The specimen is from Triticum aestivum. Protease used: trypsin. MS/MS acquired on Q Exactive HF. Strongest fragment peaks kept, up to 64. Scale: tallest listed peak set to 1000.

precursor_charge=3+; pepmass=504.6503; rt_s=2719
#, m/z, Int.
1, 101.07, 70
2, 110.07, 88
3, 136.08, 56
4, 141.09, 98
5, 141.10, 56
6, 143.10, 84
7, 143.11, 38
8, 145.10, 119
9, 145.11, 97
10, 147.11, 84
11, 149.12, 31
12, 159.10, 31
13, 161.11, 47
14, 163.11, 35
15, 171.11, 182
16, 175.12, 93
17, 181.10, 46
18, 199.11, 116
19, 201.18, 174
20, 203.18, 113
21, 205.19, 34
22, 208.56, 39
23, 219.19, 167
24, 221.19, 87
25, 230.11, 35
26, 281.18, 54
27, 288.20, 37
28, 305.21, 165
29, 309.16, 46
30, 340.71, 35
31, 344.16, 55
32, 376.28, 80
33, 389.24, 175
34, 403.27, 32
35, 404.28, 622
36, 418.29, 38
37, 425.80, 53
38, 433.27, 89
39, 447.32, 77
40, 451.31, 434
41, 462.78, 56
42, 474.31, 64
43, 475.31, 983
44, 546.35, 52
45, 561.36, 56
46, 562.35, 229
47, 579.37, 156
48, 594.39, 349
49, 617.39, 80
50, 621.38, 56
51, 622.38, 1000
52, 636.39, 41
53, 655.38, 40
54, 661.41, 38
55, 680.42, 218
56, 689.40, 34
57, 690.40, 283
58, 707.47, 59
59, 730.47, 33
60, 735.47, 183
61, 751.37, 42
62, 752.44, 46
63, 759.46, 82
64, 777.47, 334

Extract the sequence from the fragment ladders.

A neutral mass of 1510.929 Da follows from the precursor at m/z 504.6503 with charge 3+.

Starting from water plus a proton (19.018), the y series reads from the C-terminus:
y1 451.31: +432.29 = K(+304.21)
y2 579.37: +128.06 = Q
y3 680.42: +101.05 = T
y4 777.47: +97.05 = P
Last y -> MH+ (whole peptide): 734.47 = a gap that this step does not resolve

b series | from N-terminus | start H+ (1.007):
b1 404.28: +403.27 = V with the terminal +304.21
b2 475.31: +71.03 = A
b3 622.38: +147.07 = F
b4 735.47: +113.09 = L/I

We match the spectrum to (+304.21)-VAFIPTQK(+304.21), calculated mass 1510.933 Da. The mass differences alone cannot distinguish L from I.

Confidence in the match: 99%
Assigned peaks:
- imm(Q), 101.07
- int PT-CO, 171.11
- int PT-H2O, 181.10
- int PT, 199.11
- int TQ, 230.11
- intact tag, 305.21
- y3++, 340.71
- a1, 376.28
- y4++, 389.24
- b1, 404.28
- a2, 447.32
- y1, 451.31
- b2, 475.31
- y2-H2O, 561.36
- y2-NH3, 562.35
- y2, 579.37
- a3, 594.39
- b3, 622.38
- y3, 680.42
- a4, 707.47
- b4, 735.47
- y4-H2O, 759.46
- y4, 777.47